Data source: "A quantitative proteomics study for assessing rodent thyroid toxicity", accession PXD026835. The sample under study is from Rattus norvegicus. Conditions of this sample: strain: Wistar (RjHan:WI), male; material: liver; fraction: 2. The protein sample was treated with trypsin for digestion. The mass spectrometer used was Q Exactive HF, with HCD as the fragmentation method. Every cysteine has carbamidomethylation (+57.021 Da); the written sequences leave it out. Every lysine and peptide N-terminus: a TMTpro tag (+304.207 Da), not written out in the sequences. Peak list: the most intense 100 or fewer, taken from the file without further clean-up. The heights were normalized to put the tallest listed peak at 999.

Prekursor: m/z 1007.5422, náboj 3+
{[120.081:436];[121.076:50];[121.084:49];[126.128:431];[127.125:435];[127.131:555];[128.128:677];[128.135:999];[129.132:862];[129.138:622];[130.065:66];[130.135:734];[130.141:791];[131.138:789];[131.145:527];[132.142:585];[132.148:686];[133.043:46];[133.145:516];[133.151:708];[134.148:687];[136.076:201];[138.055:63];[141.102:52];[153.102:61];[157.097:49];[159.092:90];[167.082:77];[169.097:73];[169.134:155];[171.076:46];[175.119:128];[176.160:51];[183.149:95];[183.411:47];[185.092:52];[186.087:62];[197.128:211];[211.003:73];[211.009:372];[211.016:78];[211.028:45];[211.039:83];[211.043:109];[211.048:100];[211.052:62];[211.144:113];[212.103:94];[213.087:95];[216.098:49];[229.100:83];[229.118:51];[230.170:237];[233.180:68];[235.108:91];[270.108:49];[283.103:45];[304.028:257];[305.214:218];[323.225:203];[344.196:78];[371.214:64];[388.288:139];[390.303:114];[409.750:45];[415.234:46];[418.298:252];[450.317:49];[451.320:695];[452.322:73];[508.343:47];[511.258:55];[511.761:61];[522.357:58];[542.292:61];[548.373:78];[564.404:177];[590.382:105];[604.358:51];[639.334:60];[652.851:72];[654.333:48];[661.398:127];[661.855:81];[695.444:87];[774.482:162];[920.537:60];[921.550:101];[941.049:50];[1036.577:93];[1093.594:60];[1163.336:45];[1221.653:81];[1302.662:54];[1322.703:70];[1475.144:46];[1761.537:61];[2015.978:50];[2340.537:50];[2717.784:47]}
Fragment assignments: 451.320 y1 +K, 564.404 y2 +I, 695.444 y3 +M, 418.298 b1 +I, 661.398 b3 +WG, 774.482 b4 +L, 921.550 b5 +F, 1036.577 b6 +D, 1093.594 b7 +G, 1221.653 b8 +Q, 1322.703 b9 +T, 390.303 a1, 344.196 internal-PVF, 415.234 internal-PVFA, 120.081 immonium F, 159.092 immonium W, 305.214 intact tag, 126.128 reporter ion, 127.125 reporter ion, 127.131 reporter ion, 128.128 reporter ion, 128.135 reporter ion, 129.132 reporter ion, 129.138 reporter ion, 130.135 reporter ion, 130.141 reporter ion, 131.138 reporter ion, 131.145 reporter ion, 132.142 reporter ion, 132.148 reporter ion, 133.145 reporter ion, 133.151 reporter ion, 134.148 reporter ion, 121.084 immonium F iso1, 452.322 y1 iso1
Interpretation: IWGLFDGQTPVFAIMDTEMIK - 99%
Elemental formula: C128[13C]14H220N26[15N]4O37S2
Precursor mass error: -0.0 ppm
Intensity explained: 71%
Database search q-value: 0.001
Precursor neutral mass: 3019.605 Da
Order not shown by the fragments: W2-G3, P10-E18